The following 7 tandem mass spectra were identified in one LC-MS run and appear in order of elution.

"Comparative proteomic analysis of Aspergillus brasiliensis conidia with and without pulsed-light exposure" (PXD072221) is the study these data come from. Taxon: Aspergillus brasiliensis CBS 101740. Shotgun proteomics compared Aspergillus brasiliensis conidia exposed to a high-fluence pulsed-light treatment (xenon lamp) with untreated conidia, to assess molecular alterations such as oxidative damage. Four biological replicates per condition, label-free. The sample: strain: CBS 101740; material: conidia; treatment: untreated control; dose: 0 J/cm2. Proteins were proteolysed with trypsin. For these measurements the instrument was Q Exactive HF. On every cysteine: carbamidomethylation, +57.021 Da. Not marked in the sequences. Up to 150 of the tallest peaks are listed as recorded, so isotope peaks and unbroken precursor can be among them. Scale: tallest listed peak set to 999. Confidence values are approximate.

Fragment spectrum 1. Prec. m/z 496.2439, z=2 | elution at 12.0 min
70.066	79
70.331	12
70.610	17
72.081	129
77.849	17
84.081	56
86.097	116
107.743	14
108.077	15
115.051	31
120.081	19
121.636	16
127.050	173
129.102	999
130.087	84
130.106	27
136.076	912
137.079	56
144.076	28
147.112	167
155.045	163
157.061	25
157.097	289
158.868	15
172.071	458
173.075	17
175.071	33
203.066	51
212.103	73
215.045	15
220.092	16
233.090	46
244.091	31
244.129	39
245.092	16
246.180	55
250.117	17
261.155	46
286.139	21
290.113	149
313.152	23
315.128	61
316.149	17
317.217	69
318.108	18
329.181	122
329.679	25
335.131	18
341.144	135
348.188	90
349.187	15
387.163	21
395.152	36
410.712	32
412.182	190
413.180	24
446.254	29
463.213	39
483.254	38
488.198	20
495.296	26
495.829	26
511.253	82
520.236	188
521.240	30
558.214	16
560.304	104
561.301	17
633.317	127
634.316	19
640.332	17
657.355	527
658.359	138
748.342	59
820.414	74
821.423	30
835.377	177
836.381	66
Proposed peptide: GNYPNEAVK 99%
Mass error: -3.8 ppm | Matched intensity: 68% | Bonds covered: 6 of 8 | Protein: Pyruvate kinase (ASPBRDRAFT_29814, A0A1L9UMT3)
Ion assignments:
  147.112 y1
  246.180 y2
  317.217 y3
  560.304 y5
  657.355 y6
  329.181 y6²⁺
  820.414 y7
  410.712 y7²⁺
  172.071 b2
  335.131 b3
  129.102 y1-H2O
  130.087 y1-NH3
  640.332 y6-NH3
  155.045 b2-NH3
  318.108 b3-NH3
  144.076 a2
  212.103 PN internal
  244.091 NE internal
  315.128 NEA internal
  341.144 PNE internal
  412.182 PNEA internal
  511.253 PNEAV internal
  70.066 immonium P
  72.081 immonium V
  84.081 immonium K-NH3
  136.076 immonium Y
  130.106 y1-H2O 13C
  137.079 immonium Y 13C
  173.075 b2 13C
  658.359 y6 13C
  821.423 y7 13C

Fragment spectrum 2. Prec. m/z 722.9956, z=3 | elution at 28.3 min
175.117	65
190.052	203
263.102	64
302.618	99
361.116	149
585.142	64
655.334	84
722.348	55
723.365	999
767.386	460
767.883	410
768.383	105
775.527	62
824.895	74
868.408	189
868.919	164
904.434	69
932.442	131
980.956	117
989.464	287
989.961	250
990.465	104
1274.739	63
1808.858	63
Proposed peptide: [Acetyl]-M[Oxidation]NGASDPEREQALEDYKR 90%
Mass error: +0.1 ppm | Matched intensity: 59% | Bonds covered: 7 of 17 | Protein: AAA+ ATPase domain-containing protein (ASPBRDRAFT_128516, A0A1L9UGN4)
Ion assignments:
  175.117 y1
  767.386 y12²⁺
  824.895 y13²⁺
  868.408 y14²⁺
  932.442 y16²⁺
  989.464 y17²⁺
  190.052 b1
  361.116 b3
  980.956 y17-NH3²⁺
  767.883 y12²⁺ 13C
  768.383 y12²⁺ 13C2
  989.961 y17²⁺ 13C
  990.465 y17²⁺ 13C2

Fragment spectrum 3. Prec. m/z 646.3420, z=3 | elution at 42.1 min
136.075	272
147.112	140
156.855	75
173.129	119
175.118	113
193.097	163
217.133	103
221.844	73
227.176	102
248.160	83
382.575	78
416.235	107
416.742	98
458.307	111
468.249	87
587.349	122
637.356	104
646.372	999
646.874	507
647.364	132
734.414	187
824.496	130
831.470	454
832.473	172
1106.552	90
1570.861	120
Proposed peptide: GYKEKGNIDTPFELAVR 90%
Mass error: -0.6 ppm | Matched intensity: 38% | Bonds covered: 5 of 16 | Protein: Xylulose 5-phosphate/Fructose 6-phosphate phosphoketolase N-terminal domain-containing protein (ASPBRDRAFT_137379, A0A1L9U589)
Ion assignments:
  175.118 y1
  458.307 y4
  587.349 y5
  734.414 y6
  831.470 y7
  416.235 y7²⁺
  1106.552 b10
  193.097 a2
  136.075 immonium Y
  832.473 y7 13C

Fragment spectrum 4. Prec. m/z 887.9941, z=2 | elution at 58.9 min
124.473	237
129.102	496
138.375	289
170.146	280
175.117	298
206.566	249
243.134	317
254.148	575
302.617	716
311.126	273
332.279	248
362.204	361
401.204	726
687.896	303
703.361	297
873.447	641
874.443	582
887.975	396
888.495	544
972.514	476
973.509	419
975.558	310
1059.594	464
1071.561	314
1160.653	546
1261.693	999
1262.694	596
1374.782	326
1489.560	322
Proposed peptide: GTIEITTDLKLVEAGSK 90%
Mass error: +0.7 ppm | Matched intensity: 45% | Bonds covered: 5 of 16 | Protein: 60S acidic ribosomal protein P0 (ASPBRDRAFT_120598, A0A1L9UU18)
Ion assignments:
  362.204 y4
  1059.594 y10
  1160.653 y11
  1261.693 y12
  1374.782 y13
  687.896 y13²⁺
  401.204 b4
  129.102 y1-H2O
  254.148 b3-H2O
  243.134 IE internal
  1262.694 y12 13C

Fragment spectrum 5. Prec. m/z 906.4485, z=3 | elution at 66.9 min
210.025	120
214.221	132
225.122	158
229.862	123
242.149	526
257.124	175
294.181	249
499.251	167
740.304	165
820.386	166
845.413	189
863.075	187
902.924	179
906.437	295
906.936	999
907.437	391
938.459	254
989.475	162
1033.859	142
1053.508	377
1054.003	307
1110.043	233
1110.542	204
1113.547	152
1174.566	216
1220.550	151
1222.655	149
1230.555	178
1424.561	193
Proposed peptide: IQQELETADAGSDHDASTSGLLLAFK 90%
Mass error: +1.7 ppm | Matched intensity: 46% | Bonds covered: 8 of 25 | Protein: Glucose-6-phosphate isomerase (ASPBRDRAFT_43188, A0A1L9UJF7)
Ion assignments:
  294.181 y2
  1222.655 y12
  845.413 y17²⁺
  938.459 y19²⁺
  1053.508 y21²⁺
  1110.043 y22²⁺
  1174.566 y23²⁺
  242.149 b2
  499.251 b4
  225.122 b2-NH3
  257.124 QQ internal
  1054.003 y21²⁺ 13C
  1110.542 y22²⁺ 13C

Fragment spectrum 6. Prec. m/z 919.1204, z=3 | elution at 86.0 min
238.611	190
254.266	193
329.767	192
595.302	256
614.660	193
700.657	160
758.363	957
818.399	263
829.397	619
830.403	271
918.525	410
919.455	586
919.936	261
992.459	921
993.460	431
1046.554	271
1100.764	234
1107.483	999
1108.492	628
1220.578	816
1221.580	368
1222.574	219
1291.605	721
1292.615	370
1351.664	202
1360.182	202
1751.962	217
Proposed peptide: AKFSSDLSPLMSSLALDYAYCIFR 90%
Mass error: -0.1 ppm | Matched intensity: 75% | Bonds covered: 9 of 23 | Protein: Nephrocystin 3-like N-terminal domain-containing protein (ASPBRDRAFT_162737, A0A1L9U5M6)
Ion assignments:
  595.302 y4
  758.363 y5
  829.397 y6
  992.459 y7
  1107.483 y8
  1220.578 y9
  1291.605 y10
  1046.554 b10
  1351.664 b13
  818.399 b8-H2O
  830.403 y6 13C
  993.460 y7 13C
  1108.492 y8 13C
  1221.580 y9 13C
  1222.574 y9 13C2
  1292.615 y10 13C

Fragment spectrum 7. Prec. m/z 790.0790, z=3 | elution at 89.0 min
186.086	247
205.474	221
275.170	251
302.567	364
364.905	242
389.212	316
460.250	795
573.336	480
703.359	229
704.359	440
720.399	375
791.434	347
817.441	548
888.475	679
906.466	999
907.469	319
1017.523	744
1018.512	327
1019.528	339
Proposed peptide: KFVDDVLAEFGQIDAFIANAGK 90%
Mass error: +1.7 ppm | Matched intensity: 75% | Bonds covered: 10 of 21 | Protein: L-xylulose reductase (ASPBRDRAFT_46084, A0A1L9UB81)
Ion assignments:
  275.170 y3
  389.212 y4
  460.250 y5
  573.336 y6
  720.399 y7
  906.466 y9
  704.359 b6
  817.441 b7
  888.475 b8
  1017.523 b9
  186.086 GQ internal
  907.469 y9 13C